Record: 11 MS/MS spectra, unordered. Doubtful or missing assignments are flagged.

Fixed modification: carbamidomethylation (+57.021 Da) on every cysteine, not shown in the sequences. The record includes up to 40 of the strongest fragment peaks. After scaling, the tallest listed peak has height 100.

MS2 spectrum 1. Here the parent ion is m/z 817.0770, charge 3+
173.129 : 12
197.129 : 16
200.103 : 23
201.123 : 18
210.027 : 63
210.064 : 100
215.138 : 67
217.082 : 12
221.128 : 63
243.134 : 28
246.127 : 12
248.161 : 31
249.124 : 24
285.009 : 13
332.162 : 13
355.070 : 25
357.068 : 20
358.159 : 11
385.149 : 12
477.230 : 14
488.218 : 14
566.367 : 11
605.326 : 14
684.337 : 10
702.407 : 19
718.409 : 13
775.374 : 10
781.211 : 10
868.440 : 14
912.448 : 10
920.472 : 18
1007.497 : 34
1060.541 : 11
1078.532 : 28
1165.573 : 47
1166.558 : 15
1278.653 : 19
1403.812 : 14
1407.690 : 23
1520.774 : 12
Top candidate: EIAQCLVDIELSASSDIKNDTK
Chance of being right: 99%
Share of listed intensity explained: 43%
Neutral mass: 2448.209 Da
Peak annotations:
m/z 215.138: a2+
m/z 1165.573: y11+
m/z 1007.497: y9+
m/z 248.161: y2+
m/z 243.134: b2+
m/z 1078.532: y10+
m/z 1407.690: y13+
m/z 1278.653: y12+
m/z 920.472: y8+
m/z 1166.558: y11+ iso1
m/z 605.326: y5+
m/z 488.218: int(CLVD)
m/z 477.230: y4+
m/z 718.409: y6+
m/z 1520.774: y14+
m/z 358.159: int(DIE)
m/z 1060.541: y10-H2O+

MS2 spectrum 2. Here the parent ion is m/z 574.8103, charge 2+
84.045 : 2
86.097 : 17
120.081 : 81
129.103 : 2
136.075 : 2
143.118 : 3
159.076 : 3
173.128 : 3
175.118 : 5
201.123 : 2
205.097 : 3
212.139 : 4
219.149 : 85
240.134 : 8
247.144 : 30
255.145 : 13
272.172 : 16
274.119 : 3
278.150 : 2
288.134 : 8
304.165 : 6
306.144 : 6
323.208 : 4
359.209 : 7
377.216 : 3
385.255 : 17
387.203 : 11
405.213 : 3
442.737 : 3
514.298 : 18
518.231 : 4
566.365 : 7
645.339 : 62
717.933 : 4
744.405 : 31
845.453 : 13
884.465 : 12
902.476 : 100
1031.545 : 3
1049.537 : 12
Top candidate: none found
Neutral mass: 1147.606 Da

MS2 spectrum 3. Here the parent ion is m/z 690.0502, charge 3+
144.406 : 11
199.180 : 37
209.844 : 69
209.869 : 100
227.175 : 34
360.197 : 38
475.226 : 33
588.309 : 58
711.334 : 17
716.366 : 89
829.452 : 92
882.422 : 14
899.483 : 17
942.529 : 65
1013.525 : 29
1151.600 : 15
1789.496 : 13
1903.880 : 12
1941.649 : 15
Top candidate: not identified
Neutral mass: 2067.129 Da

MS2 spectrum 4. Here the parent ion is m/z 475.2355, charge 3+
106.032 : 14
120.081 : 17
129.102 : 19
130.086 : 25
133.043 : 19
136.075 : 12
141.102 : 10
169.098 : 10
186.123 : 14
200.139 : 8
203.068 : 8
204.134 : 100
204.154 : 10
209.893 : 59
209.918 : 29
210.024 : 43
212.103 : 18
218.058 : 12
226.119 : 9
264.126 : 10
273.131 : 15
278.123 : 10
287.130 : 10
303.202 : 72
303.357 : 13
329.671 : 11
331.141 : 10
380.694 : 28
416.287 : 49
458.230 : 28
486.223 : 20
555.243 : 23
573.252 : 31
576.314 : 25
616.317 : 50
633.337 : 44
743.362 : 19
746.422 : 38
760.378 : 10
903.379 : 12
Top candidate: no reliable match
Neutral mass: 1422.685 Da

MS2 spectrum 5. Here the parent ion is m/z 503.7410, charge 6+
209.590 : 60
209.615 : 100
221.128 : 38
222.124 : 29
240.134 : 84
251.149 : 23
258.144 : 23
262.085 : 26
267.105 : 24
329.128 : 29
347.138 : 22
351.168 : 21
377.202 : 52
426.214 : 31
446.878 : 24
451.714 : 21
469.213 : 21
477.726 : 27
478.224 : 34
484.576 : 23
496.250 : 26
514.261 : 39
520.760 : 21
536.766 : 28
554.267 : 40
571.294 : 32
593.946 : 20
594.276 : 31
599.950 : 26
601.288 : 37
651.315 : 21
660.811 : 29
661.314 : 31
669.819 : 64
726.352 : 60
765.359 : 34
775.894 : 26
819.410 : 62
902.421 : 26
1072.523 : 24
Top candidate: EKWQQGNTFTCSVLHEGLHNHHTEK
Chance of being right: 99%
Share of listed intensity explained: 73%
Neutral mass: 3016.402 Da
Peak annotations:
m/z 240.134: b2-H2O+
m/z 669.819: y11++
m/z 819.410: y14++
m/z 726.352: y12++
m/z 377.202: y3+
m/z 554.267: b4-H2O+
m/z 514.261: y4+
m/z 601.288: y10++
m/z 765.359: y6+
m/z 571.294: int(KWQQ)
m/z 426.214: b3-H2O+
m/z 661.314: y11-H2O++ iso1
m/z 329.128: int(CSV-H2O)
m/z 660.811: y11-H2O++
m/z 536.766: y9++
m/z 477.726: b8-H2O++
m/z 262.085: int(TC)
m/z 902.421: y7+
m/z 599.950: y15+++
m/z 496.250: y4-H2O+
m/z 775.894: y13++
m/z 1072.523: y9+
m/z 446.878: y11+++
m/z 267.105: int(HE)
m/z 258.144: b2+
m/z 484.576: y12+++
m/z 251.149: int(LH)
m/z 347.138: int(CSV)
m/z 651.315: y5+
m/z 451.714: y7++

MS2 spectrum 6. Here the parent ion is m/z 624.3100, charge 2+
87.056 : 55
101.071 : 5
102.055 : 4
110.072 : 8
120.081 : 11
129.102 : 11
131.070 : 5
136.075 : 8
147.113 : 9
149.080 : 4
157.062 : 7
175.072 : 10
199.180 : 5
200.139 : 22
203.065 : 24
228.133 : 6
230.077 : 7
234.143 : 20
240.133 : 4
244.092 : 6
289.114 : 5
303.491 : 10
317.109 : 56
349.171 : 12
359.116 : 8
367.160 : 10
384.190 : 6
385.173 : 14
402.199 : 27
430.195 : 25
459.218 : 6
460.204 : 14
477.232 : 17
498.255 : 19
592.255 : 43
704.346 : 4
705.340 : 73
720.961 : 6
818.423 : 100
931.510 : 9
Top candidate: SDNILIDQN(+0.98)SK
Chance of being right: 98%
Share of listed intensity explained: 82%
Neutral mass: 1246.605 Da
Peak annotations:
m/z 818.423: y7+
m/z 705.340: y6+
m/z 317.109: b3+
m/z 87.056: imm N
m/z 592.255: y5+
m/z 402.199: a4+
m/z 430.195: b4+
m/z 203.065: b2+
m/z 200.139: int(NI-CO)
m/z 234.143: y2+
m/z 477.232: y4+
m/z 460.204: y4-NH3+
m/z 349.171: y3+
m/z 129.102: y1-H2O+
m/z 175.072: a2+
m/z 931.510: y8+
m/z 147.113: y1+
m/z 359.116: int(DQN(+0.98))
m/z 230.077: int(DN)
m/z 228.133: int(NI)
m/z 244.092: int(DQ)
m/z 459.218: y4-H2O+
m/z 289.114: a3+
m/z 101.071: imm Q

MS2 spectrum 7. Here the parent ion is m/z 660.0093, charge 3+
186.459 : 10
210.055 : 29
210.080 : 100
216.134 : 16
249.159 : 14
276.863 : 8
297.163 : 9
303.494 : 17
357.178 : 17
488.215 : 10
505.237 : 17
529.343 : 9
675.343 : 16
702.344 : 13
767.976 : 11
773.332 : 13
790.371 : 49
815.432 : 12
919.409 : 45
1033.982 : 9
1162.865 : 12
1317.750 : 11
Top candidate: unassigned
Neutral mass: 1977.006 Da

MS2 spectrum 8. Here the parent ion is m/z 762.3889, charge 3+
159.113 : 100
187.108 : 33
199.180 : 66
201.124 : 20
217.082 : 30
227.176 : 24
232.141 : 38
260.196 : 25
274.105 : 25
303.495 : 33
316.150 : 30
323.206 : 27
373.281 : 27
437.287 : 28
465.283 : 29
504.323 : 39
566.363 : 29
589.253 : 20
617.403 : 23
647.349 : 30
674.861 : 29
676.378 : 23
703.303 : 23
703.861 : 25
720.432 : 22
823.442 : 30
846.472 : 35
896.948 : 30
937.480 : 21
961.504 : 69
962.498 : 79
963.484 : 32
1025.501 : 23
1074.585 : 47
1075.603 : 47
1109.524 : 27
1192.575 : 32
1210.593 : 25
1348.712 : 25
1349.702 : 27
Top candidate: IITHPNFNGN(+0.98)TLDNDIMLIK picked at isotope +1
Chance of being right: 45%
Also possible: IITHPNFNGN(+0.98)TLDN(+0.98)DIMLIK, probability 20%; IITHPNFN(+0.98)GNTLDN(+0.98)DIMLIK, probability 15%; IITHPNFN(+0.98)GN(+0.98)TLDNDIMLIK, probability 10%
Neutral mass: 2284.145 Da (M+1 peak)
Peak annotations, taking the likeliest candidate:
m/z 962.498: y8+ iso1
m/z 961.504: y8+
m/z 199.180: a2+
m/z 1075.603: y9+ iso1
m/z 1074.585: y9+
m/z 504.323: y4+
m/z 846.472: y7+
m/z 1192.575: b11-H2O+
m/z 823.442: b7+
m/z 217.082: int(N(+0.98)T)
m/z 465.283: b4+
m/z 437.287: a4+
m/z 373.281: y3+
m/z 1109.524: b10+
m/z 274.105: int(GN(+0.98)T)
m/z 260.196: y2+
m/z 1210.593: b11+
m/z 227.176: b2+
m/z 617.403: y5+
m/z 676.378: b6+
m/z 937.480: b8+

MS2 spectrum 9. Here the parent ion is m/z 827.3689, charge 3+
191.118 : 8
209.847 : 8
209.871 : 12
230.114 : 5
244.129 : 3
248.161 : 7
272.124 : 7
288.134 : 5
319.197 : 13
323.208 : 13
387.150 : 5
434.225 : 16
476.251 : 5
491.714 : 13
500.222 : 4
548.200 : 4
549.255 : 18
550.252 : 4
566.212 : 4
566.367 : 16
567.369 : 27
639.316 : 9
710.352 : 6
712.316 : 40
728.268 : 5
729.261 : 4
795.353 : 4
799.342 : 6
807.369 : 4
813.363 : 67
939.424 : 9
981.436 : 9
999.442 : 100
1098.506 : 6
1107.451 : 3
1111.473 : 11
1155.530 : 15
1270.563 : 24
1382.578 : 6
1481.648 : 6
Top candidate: AFKQ(+0.98)YANDN(+0.98)GVDGVWTYDDATK
Chance of being right: 98%
Share of listed intensity explained: 80%
Neutral mass: 2479.085 Da
Peak annotations:
m/z 999.442: y8+
m/z 813.363: y7+
m/z 712.316: y6+
m/z 1270.563: y11+
m/z 549.255: y5+
m/z 434.225: y4+
m/z 1155.530: y10+
m/z 319.197: y3+
m/z 491.714: y8-NH3++
m/z 1111.473: b10+
m/z 981.436: y8-H2O+
m/z 639.316: b5+
m/z 939.424: b8+
m/z 191.118: a2+
m/z 248.161: y2+
m/z 272.124: int(N(+0.98)GV)
m/z 1481.648: b14+
m/z 1382.578: b13+
m/z 710.352: b6+
m/z 1098.506: y9+
m/z 476.251: b4+
m/z 288.134: int(WT)
m/z 230.114: b4-NH3++
m/z 387.150: int(DN(+0.98)GV)
m/z 500.222: y8++
m/z 807.369: b7-NH3+
m/z 550.252: y5+ iso1
m/z 795.353: y7-H2O+

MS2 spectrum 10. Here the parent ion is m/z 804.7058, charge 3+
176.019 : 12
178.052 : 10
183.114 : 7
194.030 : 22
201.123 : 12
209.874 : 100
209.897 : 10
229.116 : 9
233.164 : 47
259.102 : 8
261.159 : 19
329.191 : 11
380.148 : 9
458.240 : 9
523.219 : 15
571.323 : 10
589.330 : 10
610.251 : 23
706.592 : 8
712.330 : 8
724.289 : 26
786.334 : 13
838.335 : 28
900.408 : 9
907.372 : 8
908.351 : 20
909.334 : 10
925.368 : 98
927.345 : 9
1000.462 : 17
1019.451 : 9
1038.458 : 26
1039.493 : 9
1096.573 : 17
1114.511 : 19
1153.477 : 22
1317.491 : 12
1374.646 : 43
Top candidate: LFNTLKYDTYDISNNSSCEK
Chance of being right: 99%
Share of listed intensity explained: 62%
Neutral mass: 2411.096 Da
Peak annotations:
m/z 925.368: y8+
m/z 233.164: a2+
m/z 1374.646: b11+
m/z 838.335: y7+
m/z 1038.458: y9+
m/z 724.289: y6+
m/z 610.251: y5+
m/z 1153.477: y10+
m/z 908.351: y8-NH3+
m/z 261.159: b2+
m/z 1096.573: b9+
m/z 523.219: y4+
m/z 201.123: int(IS)
m/z 571.323: b5-H2O+
m/z 589.330: b5+
m/z 229.116: int(DI)
m/z 458.240: b4-H2O+
m/z 380.148: int(YDT)
m/z 1019.451: y17++
m/z 907.372: y8-H2O+
m/z 183.114: int(IS-H2O)

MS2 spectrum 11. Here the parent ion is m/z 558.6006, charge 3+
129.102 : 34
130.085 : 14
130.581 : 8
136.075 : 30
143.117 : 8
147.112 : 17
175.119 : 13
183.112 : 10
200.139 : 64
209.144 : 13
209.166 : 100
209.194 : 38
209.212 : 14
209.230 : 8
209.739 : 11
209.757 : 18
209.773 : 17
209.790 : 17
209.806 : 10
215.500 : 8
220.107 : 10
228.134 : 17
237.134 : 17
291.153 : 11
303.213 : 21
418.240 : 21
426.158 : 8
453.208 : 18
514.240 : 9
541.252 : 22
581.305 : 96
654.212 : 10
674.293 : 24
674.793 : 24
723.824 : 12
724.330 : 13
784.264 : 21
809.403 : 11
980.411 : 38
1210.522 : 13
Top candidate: NLVHNN(+0.98)GDDIYDRK
Chance of being right: 65%
Also possible: NLVHN(+0.98)NGDDIYDRK, probability 30%
Neutral mass: 1672.780 Da
Peak annotations, taking the likeliest candidate:
m/z 581.305: y4+
m/z 200.139: a2+
m/z 980.411: b9+
m/z 129.102: y1-H2O+
m/z 136.075: imm Y
m/z 674.793: y11++ iso1
m/z 674.293: y11++
m/z 418.240: y3+
m/z 303.213: y2+
m/z 147.112: y1+
m/z 237.134: int(VH)
m/z 228.134: b2+
m/z 130.085: y1-NH3+
m/z 724.330: y12++ iso1
m/z 1210.522: y10+
m/z 723.824: y12++
m/z 291.153: y4++
m/z 809.403: y6+

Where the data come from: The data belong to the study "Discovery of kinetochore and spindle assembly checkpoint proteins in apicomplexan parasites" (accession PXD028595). The sample material stems from Plasmodium berghei anka. The study seeks kinetochore and spindle assembly checkpoint proteins in apicomplexan parasites, which lack most canonical kinetochore components. Tagged candidate proteins in Plasmodium berghei were immunoprecipitated and their interacting partners identified by LC-MS/MS, leading to nine new apicomplexan kinetochore proteins. Recorded on Q Exactive HF.